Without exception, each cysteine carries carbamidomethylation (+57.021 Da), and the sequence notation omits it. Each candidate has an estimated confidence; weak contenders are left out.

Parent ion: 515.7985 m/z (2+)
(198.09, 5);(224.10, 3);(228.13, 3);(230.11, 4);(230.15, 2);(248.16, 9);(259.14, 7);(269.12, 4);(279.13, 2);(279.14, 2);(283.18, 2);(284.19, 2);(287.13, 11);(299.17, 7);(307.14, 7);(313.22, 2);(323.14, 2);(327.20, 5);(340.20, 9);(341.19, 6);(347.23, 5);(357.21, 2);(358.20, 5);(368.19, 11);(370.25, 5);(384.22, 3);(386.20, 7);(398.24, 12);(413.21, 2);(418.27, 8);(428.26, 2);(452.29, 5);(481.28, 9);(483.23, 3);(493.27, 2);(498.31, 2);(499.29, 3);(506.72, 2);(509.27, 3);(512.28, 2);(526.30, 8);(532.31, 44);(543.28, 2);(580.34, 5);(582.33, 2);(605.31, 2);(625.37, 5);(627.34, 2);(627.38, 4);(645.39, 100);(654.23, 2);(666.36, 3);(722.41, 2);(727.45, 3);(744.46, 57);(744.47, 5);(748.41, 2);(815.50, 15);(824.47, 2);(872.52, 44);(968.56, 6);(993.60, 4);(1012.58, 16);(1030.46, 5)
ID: GTGAVINAVTK (99%)
PTMs: none
Formula: C44H79N13O15
Mass error: +0.6 ppm
Protein match: OAR protein (CCNA_00974, A0A0H3C6X0)
Location: 256-266
Measured neutral mass: 1029.582 Da
Fragment annotation:
  198.09 b3-H2O
  228.13 internal IN
  230.11 internal TGA
  230.15 y2-H2O
  248.16 y2
  259.14 a4
  269.12 b4-H2O
  287.13 b4
  299.17 internal INA
  347.23 y3
  368.19 b5-H2O
  386.20 b5
  398.24 internal AVIN
  418.27 y4
  481.28 b6-H2O
  499.29 b6
  532.31 y5
  627.38 y6-H2O
  645.39 y6
  666.36 b8-H2O
  744.46 y7
  815.50 y8
  872.52 y9

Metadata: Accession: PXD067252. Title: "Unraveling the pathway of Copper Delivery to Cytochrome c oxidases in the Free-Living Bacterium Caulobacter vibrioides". Sample organism: Caulobacter vibrioides NA1000. Digestion enzyme: trypsin. Instrument used: timsTOF Pro.